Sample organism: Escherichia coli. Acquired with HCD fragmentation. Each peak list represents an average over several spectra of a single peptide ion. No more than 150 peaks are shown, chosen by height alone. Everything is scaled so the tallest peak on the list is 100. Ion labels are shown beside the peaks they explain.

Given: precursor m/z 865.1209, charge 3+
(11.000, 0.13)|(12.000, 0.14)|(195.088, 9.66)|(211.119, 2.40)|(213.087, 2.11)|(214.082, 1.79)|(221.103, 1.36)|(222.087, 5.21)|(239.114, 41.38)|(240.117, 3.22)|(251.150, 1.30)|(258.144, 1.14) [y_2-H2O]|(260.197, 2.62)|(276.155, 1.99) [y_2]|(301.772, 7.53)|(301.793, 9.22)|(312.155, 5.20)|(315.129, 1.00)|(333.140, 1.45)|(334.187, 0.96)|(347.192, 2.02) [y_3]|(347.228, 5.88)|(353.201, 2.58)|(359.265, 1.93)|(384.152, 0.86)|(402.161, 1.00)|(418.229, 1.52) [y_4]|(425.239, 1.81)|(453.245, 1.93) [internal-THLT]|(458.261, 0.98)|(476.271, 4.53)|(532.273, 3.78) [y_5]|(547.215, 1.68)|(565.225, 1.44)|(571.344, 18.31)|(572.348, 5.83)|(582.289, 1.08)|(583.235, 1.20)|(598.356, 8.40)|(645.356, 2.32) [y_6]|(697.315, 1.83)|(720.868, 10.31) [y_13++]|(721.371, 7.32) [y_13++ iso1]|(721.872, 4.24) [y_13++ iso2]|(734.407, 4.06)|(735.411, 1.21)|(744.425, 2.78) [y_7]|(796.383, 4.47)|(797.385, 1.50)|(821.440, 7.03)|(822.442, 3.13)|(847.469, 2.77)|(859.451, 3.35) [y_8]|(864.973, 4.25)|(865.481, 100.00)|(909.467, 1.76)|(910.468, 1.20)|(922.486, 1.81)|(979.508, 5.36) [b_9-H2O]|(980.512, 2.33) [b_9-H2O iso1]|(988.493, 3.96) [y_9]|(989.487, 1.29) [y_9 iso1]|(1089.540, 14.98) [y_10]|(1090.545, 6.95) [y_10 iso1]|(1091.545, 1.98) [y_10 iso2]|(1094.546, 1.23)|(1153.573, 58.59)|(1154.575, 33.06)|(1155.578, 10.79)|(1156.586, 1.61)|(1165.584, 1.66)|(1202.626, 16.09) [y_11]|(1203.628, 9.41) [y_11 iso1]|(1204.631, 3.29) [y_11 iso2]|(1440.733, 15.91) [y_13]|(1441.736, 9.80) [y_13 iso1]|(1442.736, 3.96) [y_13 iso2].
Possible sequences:
  DAHFIGLRSRTHLTEDVINAAEK [99%]
Formula: C112H181N35O36
Intensity explained: 26%
Cleavages seen: 11 of 22
Protein's organism: Escherichia coli
Order not fixed by the main ion series: D1-R10, T11-H12, E22-K23